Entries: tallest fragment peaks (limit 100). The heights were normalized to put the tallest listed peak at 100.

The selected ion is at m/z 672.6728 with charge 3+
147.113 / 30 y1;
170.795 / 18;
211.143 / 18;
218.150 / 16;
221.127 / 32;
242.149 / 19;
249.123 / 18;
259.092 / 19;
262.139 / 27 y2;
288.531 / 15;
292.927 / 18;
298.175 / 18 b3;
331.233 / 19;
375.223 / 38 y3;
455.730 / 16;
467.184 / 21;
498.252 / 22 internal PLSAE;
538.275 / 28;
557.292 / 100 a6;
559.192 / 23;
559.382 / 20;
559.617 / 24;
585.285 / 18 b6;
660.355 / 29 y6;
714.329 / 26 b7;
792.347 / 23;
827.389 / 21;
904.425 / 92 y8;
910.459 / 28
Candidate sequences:
* SPLSAEELTAIEDEGVLDK (confidence 90%)
PTMs: none; Formula: C86H142N20O35; Error: +1.0 ppm; Share of listed intensity explained: 50%; Backbone bonds with an ion: 8 of 18; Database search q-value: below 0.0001; From protein: Smoothelin (Smtn, Q921U8); Organism: Mus musculus; Precursor neutral mass: 2014.997 Da; Residues the ladder does not order: S1-L3, S4-E6, L8-I11, E12-D13, E14-V16

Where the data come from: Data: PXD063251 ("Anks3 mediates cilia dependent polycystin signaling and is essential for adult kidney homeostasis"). In terms of species, the sample is from Mus musculus. Anti-Anks3 immunoprecipitation with Protein G magnetic beads; SDS-PAGE, 75 kDa band excised, in-gel reduction, alkylation and trypsin digestion; nanoACQUITY C18 nanoLC, Orbitrap HCD MS/MS, label-free quantitation, triplicate injections. Sample conditions: strain: Pkd1 flox/flox; Pax8rtTA; TetOCre; material: primary kidney cell culture; extract: anti-Anks3 immunoprecipitate, 75 kDa gel band. Enzyme: trypsin. Mass spectrometer used: Q Exactive Plus.